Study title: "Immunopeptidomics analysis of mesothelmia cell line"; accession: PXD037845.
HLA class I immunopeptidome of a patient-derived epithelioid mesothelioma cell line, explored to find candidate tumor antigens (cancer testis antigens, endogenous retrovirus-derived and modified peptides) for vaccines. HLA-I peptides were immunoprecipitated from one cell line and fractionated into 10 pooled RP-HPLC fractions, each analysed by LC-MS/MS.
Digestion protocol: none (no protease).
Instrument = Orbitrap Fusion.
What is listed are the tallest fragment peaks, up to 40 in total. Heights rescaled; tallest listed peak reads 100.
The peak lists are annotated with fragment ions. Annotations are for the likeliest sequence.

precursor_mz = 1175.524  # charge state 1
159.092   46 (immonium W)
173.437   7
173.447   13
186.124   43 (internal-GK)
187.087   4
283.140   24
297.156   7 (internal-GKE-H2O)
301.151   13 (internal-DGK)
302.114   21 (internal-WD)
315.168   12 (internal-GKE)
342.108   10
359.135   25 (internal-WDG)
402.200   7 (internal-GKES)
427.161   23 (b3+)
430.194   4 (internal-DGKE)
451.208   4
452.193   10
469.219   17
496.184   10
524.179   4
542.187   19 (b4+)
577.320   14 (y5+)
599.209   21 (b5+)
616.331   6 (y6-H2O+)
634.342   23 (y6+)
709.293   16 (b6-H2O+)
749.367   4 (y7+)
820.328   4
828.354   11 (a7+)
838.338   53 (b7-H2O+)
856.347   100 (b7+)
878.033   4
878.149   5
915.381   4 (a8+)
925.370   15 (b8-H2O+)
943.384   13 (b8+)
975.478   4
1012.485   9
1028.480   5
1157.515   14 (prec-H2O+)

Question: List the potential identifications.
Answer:
- [-17.0265]-QEWDGKESTI: 99%

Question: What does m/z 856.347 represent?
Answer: The signal at m/z 856.347 is annotated b7+: the first 7 residues (QEWDGKE), charge 1+.

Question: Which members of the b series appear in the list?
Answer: b3, b4, b5, b7 and b8.

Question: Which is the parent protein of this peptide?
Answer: Fatty acid-binding protein 5 (FABP5, Q01469), residues 98 to 107 (not unique: other genes encoding it, 1).

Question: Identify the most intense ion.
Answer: The peak at m/z 856.347 is the ion b7+, which here means the first 7 residues (QEWDGKE), charge 1+.